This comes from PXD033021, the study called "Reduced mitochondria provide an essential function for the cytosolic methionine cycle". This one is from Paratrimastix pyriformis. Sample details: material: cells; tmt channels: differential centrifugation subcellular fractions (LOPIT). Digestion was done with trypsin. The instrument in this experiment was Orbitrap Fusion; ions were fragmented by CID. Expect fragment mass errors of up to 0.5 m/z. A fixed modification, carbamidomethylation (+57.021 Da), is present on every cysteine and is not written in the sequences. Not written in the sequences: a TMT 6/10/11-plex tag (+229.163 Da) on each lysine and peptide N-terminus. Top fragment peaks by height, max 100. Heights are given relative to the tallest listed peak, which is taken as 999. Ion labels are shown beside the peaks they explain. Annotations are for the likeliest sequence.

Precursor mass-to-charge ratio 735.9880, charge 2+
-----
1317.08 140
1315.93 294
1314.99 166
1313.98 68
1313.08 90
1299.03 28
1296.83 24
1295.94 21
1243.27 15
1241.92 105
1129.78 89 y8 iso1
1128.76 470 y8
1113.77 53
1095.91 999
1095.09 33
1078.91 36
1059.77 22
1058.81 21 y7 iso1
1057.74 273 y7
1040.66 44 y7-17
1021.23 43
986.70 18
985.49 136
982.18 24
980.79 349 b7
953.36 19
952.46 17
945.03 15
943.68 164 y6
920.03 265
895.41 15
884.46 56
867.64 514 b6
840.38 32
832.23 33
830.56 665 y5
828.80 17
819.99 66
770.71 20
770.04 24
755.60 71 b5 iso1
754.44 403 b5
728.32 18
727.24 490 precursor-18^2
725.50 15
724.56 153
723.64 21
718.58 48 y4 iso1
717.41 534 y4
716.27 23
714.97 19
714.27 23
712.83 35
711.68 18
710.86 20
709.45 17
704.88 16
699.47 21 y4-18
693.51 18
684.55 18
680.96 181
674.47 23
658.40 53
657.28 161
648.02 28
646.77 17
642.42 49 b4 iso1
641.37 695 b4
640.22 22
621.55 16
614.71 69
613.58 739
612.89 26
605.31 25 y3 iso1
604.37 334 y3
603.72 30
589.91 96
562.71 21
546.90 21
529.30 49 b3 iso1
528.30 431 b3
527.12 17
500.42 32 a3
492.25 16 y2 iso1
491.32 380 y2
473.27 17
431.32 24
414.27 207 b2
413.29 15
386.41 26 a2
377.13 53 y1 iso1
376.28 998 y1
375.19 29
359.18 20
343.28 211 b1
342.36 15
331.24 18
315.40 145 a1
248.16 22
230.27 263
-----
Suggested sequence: IANIILIN[+0.9840]K (high)
Mods: deamidation on N8 | Elemental formula: C63[13C]8H125N13[15N]2O17 | Mass error: +1.9 ppm | Matched intensity: 60% | Backbone bonds with an ion: 8 of 8 | Source protein: Cobalamin synthesis protein P47K (PAPYR_6463, A0ABQ8UME8) | Species: Paratrimastix pyriformis